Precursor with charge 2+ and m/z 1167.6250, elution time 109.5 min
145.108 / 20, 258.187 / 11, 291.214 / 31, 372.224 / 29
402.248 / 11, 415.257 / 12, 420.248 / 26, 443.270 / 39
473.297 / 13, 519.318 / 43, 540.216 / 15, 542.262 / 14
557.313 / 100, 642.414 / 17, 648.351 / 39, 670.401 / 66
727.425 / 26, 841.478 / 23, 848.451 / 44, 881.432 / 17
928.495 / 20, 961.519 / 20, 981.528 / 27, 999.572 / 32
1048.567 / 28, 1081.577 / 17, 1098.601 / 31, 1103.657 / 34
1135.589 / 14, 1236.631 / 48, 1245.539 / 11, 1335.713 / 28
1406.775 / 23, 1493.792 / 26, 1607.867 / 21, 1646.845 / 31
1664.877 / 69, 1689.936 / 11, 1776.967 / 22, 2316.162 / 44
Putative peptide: [+144.1021]-INANIGNSAVTSSIAEEVEK[+144.1021] (near certain)
PTMs: an iTRAQ 4-plex tag on the N-terminus and an iTRAQ 4-plex tag on K20; Elemental formula: C93[13C]6H168N26[15N]2O36; Theoretical neutral mass: 2333.2318 Da; Mass error: +1.6 ppm; Bond coverage: 14 of 19; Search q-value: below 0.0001; Source protein: Phosphomethylpyrimidine synthase (thiC, B5EQ61); Protein positions: 230-249; Protein's organism: Acidithiobacillus ferrooxidans; Neutral mass: 2333.235 Da; Residues the ladder does not order: I1-A3, A15-E17, V18-E19
Ion assignments:
145.108 / 20 whole tag, 258.187 / 11 ?, 291.214 / 31 y1, 372.224 / 29 ?
402.248 / 11 y2-H2O, 415.257 / 12 ?, 420.248 / 26 ?, 443.270 / 39 b3
473.297 / 13 ?, 519.318 / 43 y3, 540.216 / 15 ?, 542.262 / 14 ?
557.313 / 100 b4, 642.414 / 17 ?, 648.351 / 39 ?, 670.401 / 66 b5
727.425 / 26 b6, 841.478 / 23 b7, 848.451 / 44 y6, 881.432 / 17 ?
928.495 / 20 b8, 961.519 / 20 y7, 981.528 / 27 b9-H2O, 999.572 / 32 ?
1048.567 / 28 y8, 1081.577 / 17 b10-NH3, 1098.601 / 31 b10, 1103.657 / 34 ?
1135.589 / 14 y9, 1236.631 / 48 y10, 1245.539 / 11 ?, 1335.713 / 28 y11
1406.775 / 23 y12, 1493.792 / 26 y13, 1607.867 / 21 ?, 1646.845 / 31 y15-H2O
1664.877 / 69 y15, 1689.936 / 11 ?, 1776.967 / 22 ?, 2316.162 / 44 ?

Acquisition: Sample: Acidithiobacillus ferrooxidans ATCC 53993. Cells washed, sonicated; proteins precipitated, reduced (TCEP), alkylated (MMTS), trypsin-digested, iTRAQ 4-plex labelled (114 control, 115 adapted 100 mM CdSO4, 116 75 mM CdSO4 shock), pooled; nanoLC C18 250 min gradient, TripleTOF 5600 IDA. Experimental condition: strain: ATCC 53993; material: cells; itraq mix: control (114), adapted to 100 mM CdSO4 (115), 60 min shock in 75 mM CdSO4 (116). Peptides were generated by digestion with trypsin. Which instrument? TripleTOF 5600.